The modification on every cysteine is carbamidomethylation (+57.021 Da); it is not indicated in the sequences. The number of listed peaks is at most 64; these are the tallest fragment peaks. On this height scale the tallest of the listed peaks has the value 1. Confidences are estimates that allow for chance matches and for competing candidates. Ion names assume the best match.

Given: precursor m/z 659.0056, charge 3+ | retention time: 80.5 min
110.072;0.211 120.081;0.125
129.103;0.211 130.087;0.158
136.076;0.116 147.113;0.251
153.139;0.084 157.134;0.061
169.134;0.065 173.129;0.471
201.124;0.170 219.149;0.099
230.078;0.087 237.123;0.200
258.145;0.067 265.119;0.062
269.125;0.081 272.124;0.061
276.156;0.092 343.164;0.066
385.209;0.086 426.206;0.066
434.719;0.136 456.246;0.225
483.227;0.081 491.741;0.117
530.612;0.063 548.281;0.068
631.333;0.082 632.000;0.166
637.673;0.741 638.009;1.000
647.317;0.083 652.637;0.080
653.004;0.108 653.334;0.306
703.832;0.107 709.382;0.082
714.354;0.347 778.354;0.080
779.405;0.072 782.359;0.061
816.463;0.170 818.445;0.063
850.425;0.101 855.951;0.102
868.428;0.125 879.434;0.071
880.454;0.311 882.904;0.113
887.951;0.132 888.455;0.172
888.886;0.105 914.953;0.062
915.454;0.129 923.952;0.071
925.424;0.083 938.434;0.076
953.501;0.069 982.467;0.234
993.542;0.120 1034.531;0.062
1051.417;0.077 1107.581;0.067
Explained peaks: 147.113 (y1 +K) | 276.156 (y2 +E) | 779.405 (y6) | 880.454 (y7 +T) | 993.542 (y8 +I) | 1107.581 (y9 +N) | 631.333 (y11++ +PG) | 887.951 (y16++) | 201.124 (b2 +SL) | 714.354 (b7) | 868.428 (b9 +PG) | 434.719 (b9++) | 982.467 (b10 +N) | 491.741 (b10++) | 548.281 (b11++ +I) | 850.425 (b16++) | 914.953 (b17++ +E) | 129.103 (y1-H2O) | 130.087 (y1-NH3) | 258.145 (y2-H2O) | 816.463 (y7-CH4SO) | 855.951 (y16-CH4SO++) | 879.434 (y16-NH3++) | 426.206 (b9-NH3++) | 483.227 (b10-NH3++) | 173.129 (a2) | 637.673 (p-CH4SO+++) | 653.004 (p-H2O+++) | 653.334 (p-NH3+++) | 269.125 (internal GNP) | 638.009 (p-CH4SO+++ isotope) | 888.455 (y16++ isotope) | 915.454 (b17++ isotope)
Proposed peptide: SLADRGNPGNITSRLM[+15.9949]EK
ID confidence: very likely, 90%
Modified residues: oxidation on M16; Mass error: -0.2 ppm; Matched intensity: 68%; Protein match: 3-ketoacyl-CoA thiolase, peroxisomal (ACAA1, P09110); Protein positions: 154-171; Measured neutral mass: 1973.995 Da; Order not fixed by the main ion series: S1-L2, A3-N7, P8-G9, S13-M16

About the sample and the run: Material from Homo sapiens was analysed. The sample: method: Q Exactive, LC-MS/MS. Dissociation method: HCD.